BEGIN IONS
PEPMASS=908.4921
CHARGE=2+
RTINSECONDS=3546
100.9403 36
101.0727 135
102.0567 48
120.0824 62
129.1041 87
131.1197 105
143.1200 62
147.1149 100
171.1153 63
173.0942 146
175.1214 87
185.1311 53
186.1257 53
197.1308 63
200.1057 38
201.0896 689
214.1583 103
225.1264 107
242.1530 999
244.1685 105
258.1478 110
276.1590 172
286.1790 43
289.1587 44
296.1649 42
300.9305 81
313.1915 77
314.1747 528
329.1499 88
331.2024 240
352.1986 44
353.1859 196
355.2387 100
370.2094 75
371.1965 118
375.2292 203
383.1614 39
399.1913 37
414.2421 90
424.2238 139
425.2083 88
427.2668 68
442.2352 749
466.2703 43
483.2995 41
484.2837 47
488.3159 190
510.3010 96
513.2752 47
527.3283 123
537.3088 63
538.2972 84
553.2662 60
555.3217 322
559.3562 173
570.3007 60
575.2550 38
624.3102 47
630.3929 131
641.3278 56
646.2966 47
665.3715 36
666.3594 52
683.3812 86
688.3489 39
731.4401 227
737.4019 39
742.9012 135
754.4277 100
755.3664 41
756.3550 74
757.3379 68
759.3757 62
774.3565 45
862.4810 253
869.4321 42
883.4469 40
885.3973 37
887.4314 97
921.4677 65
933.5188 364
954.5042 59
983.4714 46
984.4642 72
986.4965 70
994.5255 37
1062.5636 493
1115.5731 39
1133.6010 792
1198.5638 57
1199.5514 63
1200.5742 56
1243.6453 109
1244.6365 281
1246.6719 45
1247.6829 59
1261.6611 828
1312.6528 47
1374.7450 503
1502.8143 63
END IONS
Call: AELQIQAEAMTAALVEK
Estimated confidence: confident, 99%
PTMs: none | Theoretical neutral mass: 1814.9448 Da | Mass error: +13.7 ppm | Explained intensity: 77% | Cleavages seen: 15 of 16 | Species: Leuconostoc gelidum | Order not shown by the fragments: A1-E2
Ion assignments: 147.1149 [y1 +K] | 276.1590 [y2 +E] | 375.2292 [y3 +V] | 488.3159 [y4 +L] | 559.3562 [y5 +A] | 630.3929 [y6 +A] | 731.4401 [y7 +T] | 862.4810 [y8 +M] | 933.5188 [y9 +A] | 1062.5636 [y10 +E] | 1133.6010 [y11 +A] | 1261.6611 [y12 +Q] | 1374.7450 [y13 +I] | 1502.8143 [y14 +Q] | 201.0896 [b2 +AE] | 314.1747 [b3 +L] | 442.2352 [b4 +Q] | 555.3217 [b5 +I] | 683.3812 [b6 +Q] | 954.5042 [b9 +AEA] | 129.1041 [y1-H2O] | 258.1478 [y2-H2O] | 1243.6453 [y12-H2O] | 1244.6365 [y12-NH3] | 742.9012 [y14-H2O++] | 296.1649 [b3-H2O] | 424.2238 [b4-H2O] | 425.2083 [b4-NH3] | 537.3088 [b5-H2O] | 538.2972 [b5-NH3] | 665.3715 [b6-H2O] | 666.3594 [b6-NH3] | 173.0942 [a2] | 286.1790 [a3] | 414.2421 [a4] | 527.3283 [a5] | 185.1311 [internal-AL] | 200.1057 [internal-QA] | 214.1583 [internal-LQ-CO] | 242.1530 [internal-LQ] | 313.1915 [internal-IQA] | 329.1499 [internal-QAE] | 353.1859 [internal-ELQ-H2O] | 355.2387 [internal-LQI] | 371.1965 [internal-ELQ] | 483.2995 [internal-LQIQ] | 484.2837 [internal-ELQI] | 101.0727 [immonium Q] | 102.0567 [immonium E]

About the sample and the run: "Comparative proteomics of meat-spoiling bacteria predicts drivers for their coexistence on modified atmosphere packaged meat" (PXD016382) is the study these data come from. Experimental condition: material: bacterial cells; medium: meat simulation medium; time: exponential growth phase. Digest: trypsin. The measurements used Q Exactive HF-X as the mass spectrometer and HCD for fragmentation.